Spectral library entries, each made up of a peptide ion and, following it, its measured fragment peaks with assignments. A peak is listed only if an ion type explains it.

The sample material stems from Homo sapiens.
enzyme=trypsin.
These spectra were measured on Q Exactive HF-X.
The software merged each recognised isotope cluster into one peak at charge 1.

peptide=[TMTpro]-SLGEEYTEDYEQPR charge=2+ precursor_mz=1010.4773
(112.087, 40) [imm(R-NH3)]
(136.076, 122) [imm(Y)]
(158.092, 49) [y1-NH3]
(175.119, 142) [y1]
(255.145, 260) [y2-NH3]
(272.172, 233) [y2]
(293.113, 36) [internal EY]
(305.214, 136) [intact tag]
(346.124, 46) [internal TED]
(364.251, 47) [a1]
(382.219, 34) [y3-H2O]
(383.204, 46) [y3-NH3]
(392.247, 269) [b1]
(400.230, 253) [y3]
(477.336, 48) [a2]
(505.331, 86) [b2]
(529.274, 42) [y4]
(562.353, 49) [b3]
(663.400, 35) [a4]
(691.395, 128) [b4]
(692.337, 999) [y5]
(790.338, 36) [y6-NH3]
(807.364, 173) [y6]
(820.438, 159) [b5]
(936.406, 42) [y7]
(983.502, 101) [b6]
(1037.456, 67) [y8]
(1084.551, 65) [b7]
(1200.518, 196) [y9]
(1213.597, 37) [b8]
(1310.608, 43) [b9-H2O]
(1328.618, 150) [b9]
(1329.553, 133) [y10]
(1458.605, 35) [y11]
(1515.623, 205) [y12]
(1620.720, 61) [b11]
(1628.710, 128) [y13]
(2019.948, 765) [precursor]
Probability correct: 0.99

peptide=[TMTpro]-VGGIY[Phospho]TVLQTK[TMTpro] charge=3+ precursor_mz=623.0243
(173.129, 122) [internal TV-CO]
(201.124, 78) [internal TV]
(216.042, 999) [imm(Y(ph))]
(242.150, 75) [internal LQ]
(305.214, 152) [intact tag]
(317.090, 86) [internal Y[Phospho]T-CO]
(327.074, 171) [internal Y[Phospho]T-H2O]
(331.712, 107) [y3-H2O++]
(345.085, 101) [internal Y[Phospho]T]
(404.283, 355) [b1]
(451.321, 485) [y1]
(461.305, 154) [b2]
(518.327, 464) [b3]
(534.359, 59) [y2-H2O]
(552.368, 824) [y2]
(603.416, 205) [a4]
(631.411, 993) [b4]
(662.417, 66) [y3-H2O]
(663.400, 193) [y3-NH3]
(680.427, 253) [y3]
(793.509, 166) [y4]
(874.441, 419) [b5]
(947.493, 56) [a6]
(957.479, 577) [b6-H2O]
(975.491, 285) [b6]
(1046.560, 62) [a7]
(1074.555, 211) [b7]
Probability correct: 0.85
Runners-up: [TMTpro]-VGGIY[Phospho]TVIQTK[TMTpro] (prob. 0.10)

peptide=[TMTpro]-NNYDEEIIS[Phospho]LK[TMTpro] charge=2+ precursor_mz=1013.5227
(136.076, 87) [imm(Y)]
(305.214, 537) [intact tag]
(419.257, 238) [b1]
(451.320, 999) [y1]
(505.306, 68) [a2]
(533.301, 191) [b2]
(564.405, 308) [y2]
(633.427, 357) [y3-H3PO4]
(668.369, 110) [a3]
(696.367, 171) [b3]
(746.510, 468) [y4-H3PO4]
(811.390, 582) [b4]
(859.593, 233) [y5-H3PO4]
(940.430, 291) [b5]
(988.635, 129) [y6-H3PO4]
(1041.482, 119) [a6]
(1052.448, 97) [b6-NH3]
(1069.476, 875) [b6]
(1117.676, 166) [y7-H3PO4]
(1154.566, 99) [a7]
(1182.561, 530) [b7]
(1232.703, 91) [y8-H3PO4]
(1295.646, 179) [b8]
(1364.667, 187) [b9-H3PO4]
(1477.751, 148) [b10-H3PO4]
(1509.811, 80) [y10-H3PO4]
Probability correct: 0.99

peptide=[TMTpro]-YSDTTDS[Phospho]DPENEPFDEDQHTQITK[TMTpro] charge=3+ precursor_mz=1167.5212
(110.072, 448) [imm(H)]
(305.214, 362) [intact tag]
(341.145, 159) [internal PEN]
(360.155, 111) [internal PFD]
(440.283, 147) [a1]
(451.321, 915) [y1]
(468.278, 455) [b1]
(507.306, 90) [y6-H2O++]
(552.368, 811) [y2]
(571.338, 115) [y7-H2O++]
(604.223, 111) [internal PFDED]
(665.451, 375) [y3]
(670.336, 421) [b3]
(771.383, 172) [b4]
(793.511, 217) [y4]
(872.438, 201) [b5]
(894.561, 565) [y5]
(987.458, 356) [b6]
(1031.616, 138) [y6]
(1056.472, 137) [b7-H3PO4]
(1171.505, 999) [b8-H3PO4]
(1762.889, 503) [y12]
Probability correct: 0.99

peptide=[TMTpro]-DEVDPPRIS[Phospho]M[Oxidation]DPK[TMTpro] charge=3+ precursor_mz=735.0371
(112.087, 28) [imm(R-NH3)]
(305.214, 97) [intact tag]
(351.214, 35) [internal PPR]
(420.242, 133) [b1]
(451.321, 123) [y1]
(548.374, 420) [y2]
(549.285, 53) [b2]
(648.353, 39) [b3]
(763.380, 999) [b4]
(1342.749, 378) [y9-H3PO4]
(1376.726, 74) [y9-CH4SO]
Probability correct: 0.99